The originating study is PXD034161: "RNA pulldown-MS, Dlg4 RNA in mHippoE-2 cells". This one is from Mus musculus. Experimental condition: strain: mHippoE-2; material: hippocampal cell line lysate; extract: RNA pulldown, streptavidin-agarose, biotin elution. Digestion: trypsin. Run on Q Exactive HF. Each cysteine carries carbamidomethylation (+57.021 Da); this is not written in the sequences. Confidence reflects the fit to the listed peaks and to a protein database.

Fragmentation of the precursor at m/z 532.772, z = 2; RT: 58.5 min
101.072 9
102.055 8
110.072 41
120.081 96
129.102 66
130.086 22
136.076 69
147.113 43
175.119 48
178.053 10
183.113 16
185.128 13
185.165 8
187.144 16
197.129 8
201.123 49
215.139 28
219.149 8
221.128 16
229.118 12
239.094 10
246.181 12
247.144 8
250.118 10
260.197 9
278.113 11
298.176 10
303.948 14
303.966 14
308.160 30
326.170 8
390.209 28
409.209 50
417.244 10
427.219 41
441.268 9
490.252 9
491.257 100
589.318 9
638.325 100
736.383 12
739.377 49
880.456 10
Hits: {"(-17.03)-QTLTFTTNR": "99%"}
Modifications: cyclisation to pyroglutamate on the N-terminus
Elemental formula: C46H73N13O16
Explained intensity: 54%
Cleavages seen: 5 of 8
From protein: Striated muscle-specific serine/threonine-protein kinase (Speg, Q62407)
Taxon: Mus musculus
Peaks accounted for:
imm. Q	101.07
imm. F	120.08
y1	175.12
internal-TL-28	187.14
internal-TL-18	197.13
internal-TL	215.14
a3	298.18
b3-18	308.16
b3	326.17
y3	390.21
b4-18	409.21
b4	427.22
y4	491.26
y5	638.33
y6	739.38